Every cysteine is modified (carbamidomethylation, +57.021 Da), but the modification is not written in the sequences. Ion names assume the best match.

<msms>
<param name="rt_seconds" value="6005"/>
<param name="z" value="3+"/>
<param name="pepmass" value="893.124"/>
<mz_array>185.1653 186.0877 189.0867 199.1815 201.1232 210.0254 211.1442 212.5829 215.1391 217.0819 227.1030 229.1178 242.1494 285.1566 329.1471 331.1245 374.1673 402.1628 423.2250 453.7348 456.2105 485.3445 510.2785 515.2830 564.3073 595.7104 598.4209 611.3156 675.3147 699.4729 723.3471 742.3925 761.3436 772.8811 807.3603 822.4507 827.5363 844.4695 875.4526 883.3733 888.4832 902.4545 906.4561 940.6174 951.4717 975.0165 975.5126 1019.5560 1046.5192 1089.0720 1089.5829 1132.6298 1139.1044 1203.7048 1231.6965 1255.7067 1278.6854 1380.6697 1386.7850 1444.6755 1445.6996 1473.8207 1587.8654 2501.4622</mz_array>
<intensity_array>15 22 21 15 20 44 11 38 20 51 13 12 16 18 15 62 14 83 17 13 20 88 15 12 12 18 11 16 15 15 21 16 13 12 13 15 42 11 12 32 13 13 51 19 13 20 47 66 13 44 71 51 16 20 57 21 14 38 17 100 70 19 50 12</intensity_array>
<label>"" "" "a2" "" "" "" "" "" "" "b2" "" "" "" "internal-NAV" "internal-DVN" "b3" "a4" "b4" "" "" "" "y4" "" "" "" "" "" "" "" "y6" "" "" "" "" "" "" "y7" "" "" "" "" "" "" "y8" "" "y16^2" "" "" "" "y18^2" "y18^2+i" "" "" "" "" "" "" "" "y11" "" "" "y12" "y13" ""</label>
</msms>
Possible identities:
1. SENAVDIFDVNSMEWIQTLPLKK | confident
Calculated monoisotopic mass: 2676.3469 Da
Share of listed intensity explained: 36%
Bonds covered: 12 of 22
Organism: Homo sapiens
Observed mass: 2676.350 Da
Residues whose order the peaks leave open: S1-E2, D6-I7, F8-V10, M13-W15, T18-L19, P20-K23

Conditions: Organism of origin: Homo sapiens. Sample details: material: lung tissue; clinical group: lung adenocarcinoma tumor; method: nanoLC-MS/MS, Q Exactive Plus, data-dependent, label-free. Peptides were fragmented with HCD.